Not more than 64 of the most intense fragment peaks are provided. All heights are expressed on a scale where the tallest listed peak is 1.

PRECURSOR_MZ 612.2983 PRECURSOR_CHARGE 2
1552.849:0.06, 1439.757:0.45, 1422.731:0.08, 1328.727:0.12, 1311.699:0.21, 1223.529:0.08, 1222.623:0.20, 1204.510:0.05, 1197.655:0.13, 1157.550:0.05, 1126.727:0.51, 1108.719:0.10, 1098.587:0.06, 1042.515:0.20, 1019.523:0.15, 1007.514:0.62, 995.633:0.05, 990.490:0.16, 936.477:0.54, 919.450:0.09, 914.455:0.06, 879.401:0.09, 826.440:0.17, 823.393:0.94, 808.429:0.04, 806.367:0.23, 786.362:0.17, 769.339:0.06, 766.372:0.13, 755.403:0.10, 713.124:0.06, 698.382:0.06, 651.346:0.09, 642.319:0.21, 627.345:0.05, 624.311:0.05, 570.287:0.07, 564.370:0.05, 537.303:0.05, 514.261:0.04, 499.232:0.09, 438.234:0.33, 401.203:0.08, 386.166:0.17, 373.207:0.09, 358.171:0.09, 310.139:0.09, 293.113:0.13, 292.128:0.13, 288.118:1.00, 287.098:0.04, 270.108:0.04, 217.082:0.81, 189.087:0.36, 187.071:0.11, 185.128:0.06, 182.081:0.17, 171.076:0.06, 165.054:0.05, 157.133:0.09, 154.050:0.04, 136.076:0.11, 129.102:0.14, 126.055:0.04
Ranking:
1. SEALGDNVKQY (prob. 0.99)
Modified residues: none; Chemical formula: C52H82N14O20; Monoisotopic mass: 1222.5830 Da; Share of listed intensity explained: 64%; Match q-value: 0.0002; From protein: Transcriptional adapter 1 (TADA1, Q96BN2); Measured neutral mass: 1222.582 Da; Stretches of unproven order: S1-E2
Interpreted peaks: y1 (182.081), y2 (310.139), y3 (438.234), y4 (537.303), y5 (651.346), y6 (766.372), y7 (823.393), y8 (936.477), y9 (1007.514), b2 (217.082), b3 (288.118), b4 (401.203), b8 (786.362), b9 (914.455), b10 (1042.515), y2-H2O (292.128), y2-NH3 (293.113), y7-NH3 (806.367), y8-NH3 (919.450), y9-NH3 (990.490), b3-H2O (270.108), b8-NH3 (769.339), a2 (189.087), a4 (373.207), internal AL-CO (157.133), internal AL (185.128), internal GDN (287.098), internal GDNV (386.166), Imm-Y (136.076)

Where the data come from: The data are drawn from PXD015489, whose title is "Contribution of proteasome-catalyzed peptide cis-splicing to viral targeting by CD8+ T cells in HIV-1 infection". The analysed material came from Homo sapiens. Experimental condition: strain: C8166; material: T cell line cells; treatment: uninfected; extract: HLA class I-bound peptides (W6/32 immunoprecipitation). No protease was used to prepare these peptides. Spectrometer: Orbitrap Fusion Lumos.